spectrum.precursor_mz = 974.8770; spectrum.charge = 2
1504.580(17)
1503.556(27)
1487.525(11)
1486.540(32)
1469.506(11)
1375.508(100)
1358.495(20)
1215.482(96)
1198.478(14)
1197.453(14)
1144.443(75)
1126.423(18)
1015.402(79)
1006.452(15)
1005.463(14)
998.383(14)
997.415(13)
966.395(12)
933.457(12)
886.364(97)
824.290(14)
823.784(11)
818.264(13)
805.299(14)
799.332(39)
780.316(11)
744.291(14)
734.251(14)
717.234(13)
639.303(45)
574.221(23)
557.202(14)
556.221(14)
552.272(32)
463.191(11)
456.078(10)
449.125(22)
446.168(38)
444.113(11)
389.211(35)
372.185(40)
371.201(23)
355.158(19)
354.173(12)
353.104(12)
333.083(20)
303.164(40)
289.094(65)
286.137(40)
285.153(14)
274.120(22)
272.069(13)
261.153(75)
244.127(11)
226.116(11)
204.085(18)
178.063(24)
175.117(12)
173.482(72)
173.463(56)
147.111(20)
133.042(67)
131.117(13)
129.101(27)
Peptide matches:
1. GDLC[Carbamidomethyl]QC[Carbamidomethyl]AEESC[Carbamidomethyl]SYQNK (high, 99%)
Theoretical neutral mass: 1947.7397 Da; Precursor mass error: -0.1 ppm; Share of listed intensity explained: 67%; Bonds covered: 13 of 15; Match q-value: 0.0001; Protein's organism: Labeo rohita; Observed mass: 1947.739 Da; Residues the ladder does not order: G1-L3
Fragment assignments: {"147.111": "y1", "261.153": "y2", "389.211": "y3", "552.272": "y4", "639.303": "y5", "799.332": "y6", "886.364": "y7", "1015.402": "y8", "1144.443": "y9", "1215.482": "y10", "1375.508": "y11", "1503.556": "y12", "286.137": "b3", "446.168": "b4", "574.221": "b5", "734.251": "b6", "129.101": "y1-H2O", "244.127": "y2-NH3", "371.201": "y3-H2O", "372.185": "y3-NH3", "998.383": "y8-NH3", "1358.495": "y11-NH3", "1486.540": "y12-NH3", "823.784": "y13-NH3 2+", "557.202": "b5-NH3", "274.120": "int. LC[Carbamidomethyl]", "289.094": "int. C[Carbamidomethyl]Q", "449.125": "int. C[Carbamidomethyl]QC[Carbamidomethyl]", "133.042": "immonium C(cam)", "824.290": "y13-NH3 2+ M+1"}

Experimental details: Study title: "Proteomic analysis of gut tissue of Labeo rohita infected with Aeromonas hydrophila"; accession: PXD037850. The sample was obtained from Labeo rohita. Sample details: material: intestine tissue; treatment: vehicle (PBS injection); time: 48 hours post infection. Peptides were produced with trypsin as the protease. Spectra were acquired by HCD fragmentation; the instrument was Orbitrap Fusion.